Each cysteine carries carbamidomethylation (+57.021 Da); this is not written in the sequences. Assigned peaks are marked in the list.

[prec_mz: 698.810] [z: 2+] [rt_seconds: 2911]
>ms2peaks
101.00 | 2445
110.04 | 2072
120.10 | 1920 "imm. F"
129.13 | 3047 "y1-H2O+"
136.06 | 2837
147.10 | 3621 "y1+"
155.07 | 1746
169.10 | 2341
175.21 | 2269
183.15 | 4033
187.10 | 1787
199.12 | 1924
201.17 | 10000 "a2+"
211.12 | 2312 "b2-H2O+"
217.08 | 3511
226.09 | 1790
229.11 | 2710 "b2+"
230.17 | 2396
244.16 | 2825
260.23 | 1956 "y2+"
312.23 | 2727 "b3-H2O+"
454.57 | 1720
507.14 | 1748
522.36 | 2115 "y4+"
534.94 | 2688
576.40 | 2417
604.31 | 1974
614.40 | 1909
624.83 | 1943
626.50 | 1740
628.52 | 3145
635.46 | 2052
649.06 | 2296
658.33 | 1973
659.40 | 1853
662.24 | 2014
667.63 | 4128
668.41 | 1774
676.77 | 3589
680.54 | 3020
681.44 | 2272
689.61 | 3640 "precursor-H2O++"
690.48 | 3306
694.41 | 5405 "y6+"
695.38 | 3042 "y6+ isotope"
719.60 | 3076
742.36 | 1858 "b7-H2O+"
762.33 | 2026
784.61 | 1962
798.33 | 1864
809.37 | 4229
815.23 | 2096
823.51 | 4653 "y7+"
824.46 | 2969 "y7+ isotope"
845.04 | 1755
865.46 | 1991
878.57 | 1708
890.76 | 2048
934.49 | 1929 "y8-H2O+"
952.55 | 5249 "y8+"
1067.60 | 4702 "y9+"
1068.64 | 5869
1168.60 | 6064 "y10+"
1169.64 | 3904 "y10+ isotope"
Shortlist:
#1 EVTDEEGDDFLK, 0.99
Modifications: none; Chemical formula: C59H89N13O26; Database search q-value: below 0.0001; Organism: Toxoplasma gondii; Observed mass: 1395.605 Da; Stretches of unproven order: E1-V2, G7-D8, D9-F10

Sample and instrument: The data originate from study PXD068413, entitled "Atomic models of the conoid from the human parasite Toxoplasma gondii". The analysed material came from Toxoplasma gondii. The proteins underwent trypsin digestion. Measured on Orbitrap Eclipse. Fragment m/z values are accurate only to about 0.5.